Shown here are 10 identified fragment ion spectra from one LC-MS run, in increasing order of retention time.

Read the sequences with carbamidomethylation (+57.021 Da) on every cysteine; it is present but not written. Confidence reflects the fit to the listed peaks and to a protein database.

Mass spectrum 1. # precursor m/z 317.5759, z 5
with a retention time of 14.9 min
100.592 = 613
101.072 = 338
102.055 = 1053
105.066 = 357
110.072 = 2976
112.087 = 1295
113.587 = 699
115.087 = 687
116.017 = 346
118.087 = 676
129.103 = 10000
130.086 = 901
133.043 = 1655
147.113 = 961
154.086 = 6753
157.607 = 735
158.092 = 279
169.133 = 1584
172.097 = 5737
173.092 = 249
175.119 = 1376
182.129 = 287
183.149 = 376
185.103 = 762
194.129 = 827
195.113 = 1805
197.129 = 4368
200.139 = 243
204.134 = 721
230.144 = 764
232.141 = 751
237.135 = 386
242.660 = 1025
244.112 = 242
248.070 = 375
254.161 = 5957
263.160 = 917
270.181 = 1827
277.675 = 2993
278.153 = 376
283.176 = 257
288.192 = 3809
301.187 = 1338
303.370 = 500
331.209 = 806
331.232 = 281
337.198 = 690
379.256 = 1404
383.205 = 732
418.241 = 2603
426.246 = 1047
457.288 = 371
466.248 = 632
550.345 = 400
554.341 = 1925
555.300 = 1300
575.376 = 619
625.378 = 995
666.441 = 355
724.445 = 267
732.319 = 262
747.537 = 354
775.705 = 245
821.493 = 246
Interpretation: KVCSCKPVAPRPGK, probability 90%
Modifications: only the fixed ones | Cleavages seen: 8 of 13 | Order taken from the database: K1-K6
Peak annotations:
112.087  imm. R-NH3
129.103  y(1)-H2O
130.086  y(1)-NH3
133.043  imm. C(cam)
147.113  y(1)
204.134  y(2)
277.675  y(5)²⁺
283.176  y(3)-H2O
301.187  y(3)
457.288  y(4)
554.341  y(5)
625.378  y(6)
724.445  y(7)
821.493  y(8)

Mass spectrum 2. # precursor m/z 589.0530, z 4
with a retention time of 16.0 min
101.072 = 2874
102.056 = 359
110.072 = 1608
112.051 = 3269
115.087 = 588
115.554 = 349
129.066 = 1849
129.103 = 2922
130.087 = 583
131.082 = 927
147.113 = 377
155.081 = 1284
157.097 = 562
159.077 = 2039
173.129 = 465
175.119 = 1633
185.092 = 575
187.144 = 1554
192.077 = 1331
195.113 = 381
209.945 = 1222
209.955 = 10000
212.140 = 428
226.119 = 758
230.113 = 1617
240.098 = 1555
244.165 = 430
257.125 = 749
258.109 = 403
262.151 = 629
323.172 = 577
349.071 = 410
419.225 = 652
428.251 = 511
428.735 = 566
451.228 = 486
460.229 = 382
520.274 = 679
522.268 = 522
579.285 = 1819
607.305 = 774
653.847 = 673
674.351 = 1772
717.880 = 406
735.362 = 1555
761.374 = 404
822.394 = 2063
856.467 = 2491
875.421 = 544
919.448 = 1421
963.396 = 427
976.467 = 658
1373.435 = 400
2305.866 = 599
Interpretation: KRPTSSAQPPQQAGPSGASTGSGAK, probability 90%
Modifications: none | Cleavages seen: 10 of 24 | Order taken from the database: K1-Q8, P9-Q12, G17-A18, G21-A24
Peak annotations:
101.072  imm. Q
129.103  y(1)-H2O
130.087  y(1)-NH3
147.113  y(1)
226.119  internal AGP
257.125  internal QAG
323.172  internal QPP
419.225  y(5)
428.735  b(8)²⁺
451.228  internal QPPQ
460.229  y(11)²⁺
520.274  y(6)
522.268  internal PPQQA
579.285  y(14)-H2O²⁺
607.305  y(7)
653.847  b(12)²⁺
717.880  b(14)²⁺
735.362  y(9)
822.394  y(10)
856.467  b(8)
919.448  y(11)
976.467  y(12)

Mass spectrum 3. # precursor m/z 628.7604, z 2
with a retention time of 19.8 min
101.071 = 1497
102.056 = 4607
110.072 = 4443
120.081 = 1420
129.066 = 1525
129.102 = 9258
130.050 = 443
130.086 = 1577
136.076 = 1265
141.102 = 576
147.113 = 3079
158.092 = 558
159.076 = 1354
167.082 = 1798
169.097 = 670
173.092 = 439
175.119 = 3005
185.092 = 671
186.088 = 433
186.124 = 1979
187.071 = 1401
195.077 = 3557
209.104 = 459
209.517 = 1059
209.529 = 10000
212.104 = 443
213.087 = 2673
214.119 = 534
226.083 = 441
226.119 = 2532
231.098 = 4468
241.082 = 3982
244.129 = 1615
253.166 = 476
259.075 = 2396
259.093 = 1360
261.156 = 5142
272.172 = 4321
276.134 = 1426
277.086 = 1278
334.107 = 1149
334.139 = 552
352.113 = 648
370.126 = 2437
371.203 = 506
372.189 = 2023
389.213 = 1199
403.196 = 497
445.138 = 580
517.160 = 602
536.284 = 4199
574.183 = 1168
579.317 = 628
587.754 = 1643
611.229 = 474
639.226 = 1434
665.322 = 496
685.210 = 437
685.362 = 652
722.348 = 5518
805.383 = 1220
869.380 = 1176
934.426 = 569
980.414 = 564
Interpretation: EEEM[Oxidation]GEFQNK, probability 99%
Modifications: oxidation on M4 | Cleavages seen: 8 of 9 | Order taken from the database: none
Peak annotations:
101.071  imm. Q
102.056  a(1)
120.081  imm. F
129.102  y(1)-H2O
130.086  y(1)-NH3
147.113  y(1)
231.098  a(2)
241.082  b(2)-H2O
244.129  y(2)-NH3
259.093  b(2)
261.156  y(2)
334.107  internal EM[Oxidation]G
334.139  internal GEF
370.126  b(3)-H2O
371.203  y(3)-H2O
372.189  y(3)-NH3
389.213  y(3)
517.160  b(4)-H2O
536.284  y(4)
574.183  b(5)-H2O
665.322  y(5)
722.348  y(6)
805.383  y(7)-CH4SO
869.380  y(7)
934.426  y(8)-CH4SO
980.414  y(8)-H2O

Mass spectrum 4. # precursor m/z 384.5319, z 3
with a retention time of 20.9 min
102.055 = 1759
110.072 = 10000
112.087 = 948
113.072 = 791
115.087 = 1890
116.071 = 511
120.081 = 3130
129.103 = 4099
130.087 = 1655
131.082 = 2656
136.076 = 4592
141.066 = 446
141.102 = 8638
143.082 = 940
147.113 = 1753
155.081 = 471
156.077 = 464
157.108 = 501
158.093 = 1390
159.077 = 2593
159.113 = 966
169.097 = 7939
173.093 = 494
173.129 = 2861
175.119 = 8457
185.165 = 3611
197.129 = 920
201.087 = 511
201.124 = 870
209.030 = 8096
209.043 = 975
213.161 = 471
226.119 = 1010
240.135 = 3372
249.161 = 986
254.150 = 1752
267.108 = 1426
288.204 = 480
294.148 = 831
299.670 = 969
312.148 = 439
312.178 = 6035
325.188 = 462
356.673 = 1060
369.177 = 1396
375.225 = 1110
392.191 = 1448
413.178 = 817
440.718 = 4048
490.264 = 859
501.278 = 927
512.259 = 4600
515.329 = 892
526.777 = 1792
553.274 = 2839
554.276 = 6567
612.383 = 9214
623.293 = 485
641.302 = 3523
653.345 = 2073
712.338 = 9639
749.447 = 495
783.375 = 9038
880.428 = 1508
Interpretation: ASLPAAEAEHR, probability 99%
Modifications: none | Cleavages seen: 8 of 10 | Order taken from the database: A1-S2, A8-E9
Peak annotations:
102.055  imm. E
110.072  imm. H
112.087  imm. R-NH3
115.087  internal AA-CO
131.082  a(2)
141.066  b(2)-H2O
141.102  internal PA-CO
143.082  internal AA
157.108  y(1)-H2O
158.093  y(1)-NH3
159.077  b(2)
169.097  internal PA
173.093  internal AE-CO
173.129  internal SL-CO
175.119  y(1)
201.087  internal AE
201.124  internal SL
240.135  internal PAA
254.150  b(3)-H2O
267.108  internal EH
294.148  y(8)³⁺
312.148  y(5)-H2O²⁺
312.178  y(2)
356.673  y(6)²⁺
369.177  internal PAAE
392.191  y(7)²⁺
440.718  y(8)²⁺
512.259  y(4)
623.293  y(5)-H2O
641.302  y(5)
712.338  y(6)
783.375  y(7)
880.428  y(8)

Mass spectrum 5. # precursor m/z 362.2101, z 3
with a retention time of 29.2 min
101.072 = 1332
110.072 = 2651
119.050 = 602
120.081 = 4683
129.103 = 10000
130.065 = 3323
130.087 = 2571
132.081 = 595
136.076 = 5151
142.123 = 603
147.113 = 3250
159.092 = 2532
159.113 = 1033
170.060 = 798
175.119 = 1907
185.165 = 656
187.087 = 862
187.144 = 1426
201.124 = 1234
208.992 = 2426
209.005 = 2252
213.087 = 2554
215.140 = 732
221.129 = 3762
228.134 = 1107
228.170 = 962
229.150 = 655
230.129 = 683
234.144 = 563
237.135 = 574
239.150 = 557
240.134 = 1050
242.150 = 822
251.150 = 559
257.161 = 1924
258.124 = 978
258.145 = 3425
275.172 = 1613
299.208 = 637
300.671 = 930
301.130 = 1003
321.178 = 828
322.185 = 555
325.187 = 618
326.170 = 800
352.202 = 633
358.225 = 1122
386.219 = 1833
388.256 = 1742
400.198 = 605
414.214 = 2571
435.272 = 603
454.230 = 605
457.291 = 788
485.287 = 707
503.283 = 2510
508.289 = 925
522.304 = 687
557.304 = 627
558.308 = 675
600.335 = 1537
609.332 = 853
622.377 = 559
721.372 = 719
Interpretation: VKAWPDIQK, probability 99%
Modifications: none | Cleavages seen: 7 of 8 | Order taken from the database: V1-K2
Peak annotations:
101.072  imm. Q
129.103  y(1)-H2O
130.087  y(1)-NH3
147.113  y(1)
159.092  imm. W
228.170  b(2)
234.144  b(4)-H2O²⁺
257.161  y(2)-H2O
258.145  y(2)-NH3
275.172  y(2)
299.208  b(3)
300.671  y(5)²⁺
326.170  internal PDI
386.219  internal KAW
388.256  y(3)
454.230  internal PDIQ
457.291  a(4)
485.287  b(4)
503.283  y(4)
600.335  y(5)

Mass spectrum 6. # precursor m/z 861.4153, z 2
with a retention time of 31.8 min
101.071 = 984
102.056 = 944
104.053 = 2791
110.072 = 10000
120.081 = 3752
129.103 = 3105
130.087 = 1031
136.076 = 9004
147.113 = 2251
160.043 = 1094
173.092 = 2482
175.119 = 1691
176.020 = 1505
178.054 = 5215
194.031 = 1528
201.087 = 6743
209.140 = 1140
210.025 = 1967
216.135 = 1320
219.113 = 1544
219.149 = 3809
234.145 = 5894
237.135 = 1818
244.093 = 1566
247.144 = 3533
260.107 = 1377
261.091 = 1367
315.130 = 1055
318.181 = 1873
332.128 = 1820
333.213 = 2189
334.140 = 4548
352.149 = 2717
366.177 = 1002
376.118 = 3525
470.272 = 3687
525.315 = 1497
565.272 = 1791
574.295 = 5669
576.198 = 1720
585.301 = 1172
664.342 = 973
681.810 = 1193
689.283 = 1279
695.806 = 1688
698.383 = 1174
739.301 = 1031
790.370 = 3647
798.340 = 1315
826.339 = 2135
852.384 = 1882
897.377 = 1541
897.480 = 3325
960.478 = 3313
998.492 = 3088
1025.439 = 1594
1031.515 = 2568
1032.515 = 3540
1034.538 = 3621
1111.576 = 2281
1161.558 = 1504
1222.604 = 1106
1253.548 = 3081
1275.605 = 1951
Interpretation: TSYMQLSEEQHQLK, probability 90%
Modifications: none | Cleavages seen: 5 of 13 | Order taken from the database: T1-Y3, M4-Q5, S7-Q10, H11-L13
Peak annotations:
101.071  imm. Q
102.056  imm. E
104.053  imm. M
110.072  imm. H
129.103  y(1)-H2O
130.087  y(1)-NH3
136.076  imm. Y
147.113  y(1)
334.140  b(3)-H2O
352.149  b(3)
525.315  y(4)
998.492  y(8)
1111.576  y(9)
1222.604  y(10)-NH3

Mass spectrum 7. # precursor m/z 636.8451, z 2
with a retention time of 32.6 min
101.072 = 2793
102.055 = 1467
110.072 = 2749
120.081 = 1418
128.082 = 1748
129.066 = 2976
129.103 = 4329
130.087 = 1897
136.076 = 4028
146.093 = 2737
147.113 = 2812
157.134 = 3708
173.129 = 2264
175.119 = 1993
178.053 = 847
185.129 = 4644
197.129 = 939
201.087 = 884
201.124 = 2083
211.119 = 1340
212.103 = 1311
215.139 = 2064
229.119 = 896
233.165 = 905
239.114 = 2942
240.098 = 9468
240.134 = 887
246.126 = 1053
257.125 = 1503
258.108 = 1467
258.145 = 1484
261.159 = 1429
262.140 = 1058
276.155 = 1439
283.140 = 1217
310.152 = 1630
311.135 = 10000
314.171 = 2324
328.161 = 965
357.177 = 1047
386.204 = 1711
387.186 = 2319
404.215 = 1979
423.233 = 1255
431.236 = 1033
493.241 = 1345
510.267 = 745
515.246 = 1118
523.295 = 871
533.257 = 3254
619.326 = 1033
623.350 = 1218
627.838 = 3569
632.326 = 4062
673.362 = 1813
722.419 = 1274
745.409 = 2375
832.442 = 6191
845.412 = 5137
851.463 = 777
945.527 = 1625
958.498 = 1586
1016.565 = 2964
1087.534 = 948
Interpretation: QQALSIVEQEK, probability 99%
Modifications: none | Cleavages seen: 9 of 10 | Order taken from the database: none
Peak annotations:
101.072  a(1)
102.055  imm. E
129.103  y(1)-H2O
130.087  y(1)-NH3
147.113  y(1)
157.134  internal AL-CO
173.129  internal LS-CO
185.129  internal AL
201.124  internal LS
229.119  internal VE
239.114  b(2)-H2O
240.098  b(2)-NH3
257.125  b(2)
258.108  internal EQ
258.145  y(2)-H2O
276.155  y(2)
310.152  b(3)-H2O
311.135  b(3)-NH3
328.161  b(3)
357.177  internal VEQ
386.204  y(3)-H2O
387.186  y(3)-NH3
404.215  y(3)
423.233  b(4)-H2O
510.267  b(5)-H2O
515.246  y(4)-H2O
533.257  y(4)
623.350  b(6)-H2O
627.838  prec-H2O²⁺
632.326  y(5)
722.419  b(7)-H2O
745.409  y(6)
832.442  y(7)
851.463  b(8)-H2O
945.527  y(8)
1016.565  y(9)

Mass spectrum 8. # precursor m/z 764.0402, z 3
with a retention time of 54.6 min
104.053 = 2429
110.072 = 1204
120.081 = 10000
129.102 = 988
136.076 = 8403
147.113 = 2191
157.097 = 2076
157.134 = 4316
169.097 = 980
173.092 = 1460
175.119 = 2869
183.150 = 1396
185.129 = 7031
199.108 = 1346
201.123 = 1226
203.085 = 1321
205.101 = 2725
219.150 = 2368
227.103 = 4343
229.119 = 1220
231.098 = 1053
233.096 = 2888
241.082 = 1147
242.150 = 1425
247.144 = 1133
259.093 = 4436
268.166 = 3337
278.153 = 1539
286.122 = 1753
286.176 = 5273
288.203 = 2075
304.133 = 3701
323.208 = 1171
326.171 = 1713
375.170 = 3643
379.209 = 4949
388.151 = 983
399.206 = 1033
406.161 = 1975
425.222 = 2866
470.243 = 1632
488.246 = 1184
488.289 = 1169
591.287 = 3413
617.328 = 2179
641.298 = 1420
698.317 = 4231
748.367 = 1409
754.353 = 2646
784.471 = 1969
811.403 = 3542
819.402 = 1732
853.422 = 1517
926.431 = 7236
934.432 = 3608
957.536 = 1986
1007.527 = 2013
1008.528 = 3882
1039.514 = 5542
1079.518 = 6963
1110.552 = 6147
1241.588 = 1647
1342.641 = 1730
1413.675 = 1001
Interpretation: FVSGDITTNYLPEVYPDGFR, probability 90%
Modifications: none | Cleavages seen: 7 of 19 | Order taken from the database: F1-V2, S3-L11, P12-E13, P16-D17, G18-F19
Peak annotations:
120.081  imm. F
136.076  imm. Y
175.119  y(1)
219.150  a(2)
247.144  b(2)
326.171  internal PEV
379.209  y(3)
591.287  y(5)
754.353  y(6)
853.422  y(7)
1079.518  y(9)
Likely co-fragmented peptide: LQEDHLSFGNTLDAMEAEIR (3+), giving b(2) 242.150, y(2) 288.203, y(5) 617.328, y(6) 748.367, y(7) 819.402, y(8) 934.432

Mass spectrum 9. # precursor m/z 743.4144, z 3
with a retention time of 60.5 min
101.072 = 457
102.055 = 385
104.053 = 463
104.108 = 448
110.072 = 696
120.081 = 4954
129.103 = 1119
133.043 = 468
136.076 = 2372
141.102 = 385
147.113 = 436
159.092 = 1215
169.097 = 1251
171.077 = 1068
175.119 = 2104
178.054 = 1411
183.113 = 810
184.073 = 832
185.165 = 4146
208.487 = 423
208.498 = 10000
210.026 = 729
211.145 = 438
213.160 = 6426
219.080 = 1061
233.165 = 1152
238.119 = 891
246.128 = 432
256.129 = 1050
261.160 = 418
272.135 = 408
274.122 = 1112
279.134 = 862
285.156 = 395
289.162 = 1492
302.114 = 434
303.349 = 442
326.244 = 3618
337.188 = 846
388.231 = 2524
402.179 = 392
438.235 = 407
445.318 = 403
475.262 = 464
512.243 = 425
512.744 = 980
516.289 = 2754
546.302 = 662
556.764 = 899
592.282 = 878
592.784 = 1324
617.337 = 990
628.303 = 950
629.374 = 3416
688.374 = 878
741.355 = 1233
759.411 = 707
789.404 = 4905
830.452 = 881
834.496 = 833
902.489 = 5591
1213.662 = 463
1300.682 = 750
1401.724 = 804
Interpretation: LVLFPASVTGGNGLLCLQVNR, probability 99%
Modifications: only the fixed ones | Cleavages seen: 12 of 20 | Order taken from the database: L1-V2, F4-V8, G10-G13
Peak annotations:
101.072  imm. Q
120.081  imm. F
133.043  imm. C(cam)
141.102  internal PA-CO
169.097  internal PA
175.119  y(1)
185.165  a(2)
213.160  b(2)
233.165  internal LF-CO
238.119  internal PAS-H2O
246.128  internal LC-CO
256.129  internal PAS
261.160  internal LF
272.135  y(2)-NH3
274.122  internal LC
285.156  internal NGL
289.162  y(2)
326.244  b(3)
388.231  y(3)
402.179  internal CLQ
516.289  y(4)
629.374  y(5)
789.404  y(6)
902.489  y(7)
1213.662  b(13)
1300.682  y(12)
1401.724  y(13)

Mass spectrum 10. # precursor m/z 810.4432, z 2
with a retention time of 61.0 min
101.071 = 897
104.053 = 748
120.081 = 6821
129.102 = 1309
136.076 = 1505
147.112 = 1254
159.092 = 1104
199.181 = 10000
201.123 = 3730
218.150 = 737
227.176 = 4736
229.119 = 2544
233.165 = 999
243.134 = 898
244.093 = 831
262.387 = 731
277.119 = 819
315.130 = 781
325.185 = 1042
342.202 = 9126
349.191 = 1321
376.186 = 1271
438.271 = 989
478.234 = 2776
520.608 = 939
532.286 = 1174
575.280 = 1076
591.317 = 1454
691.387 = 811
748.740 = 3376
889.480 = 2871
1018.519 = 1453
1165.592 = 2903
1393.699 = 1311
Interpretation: LIDLFEGQLIEMAK, probability 99%
Modifications: none | Cleavages seen: 10 of 13 | Order taken from the database: G7-L9
Peak annotations:
101.071  imm. Q
104.053  imm. M
120.081  imm. F
129.102  y(1)-H2O
147.112  y(1)
199.181  a(2)
201.123  y(2)-NH3
218.150  y(2)
227.176  b(2)
229.119  internal ID
243.134  internal IE
277.119  internal FE
315.130  internal EGQ
342.202  b(3)
349.191  y(3)
376.186  internal DLF
478.234  y(4)
591.317  y(5)
889.480  y(8)
1018.519  y(9)
1165.592  y(10)
1393.699  y(12)

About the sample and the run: The origin of the sample is Macrostomum lignano. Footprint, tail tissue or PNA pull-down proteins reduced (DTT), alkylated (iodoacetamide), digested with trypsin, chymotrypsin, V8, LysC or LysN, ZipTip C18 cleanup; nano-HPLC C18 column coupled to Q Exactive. The sample: strain: DV1; material: tail tissue; extract: deglycosylated. Protease for the digest: trypsin. Spectra were recorded on Q Exactive using HCD fragmentation.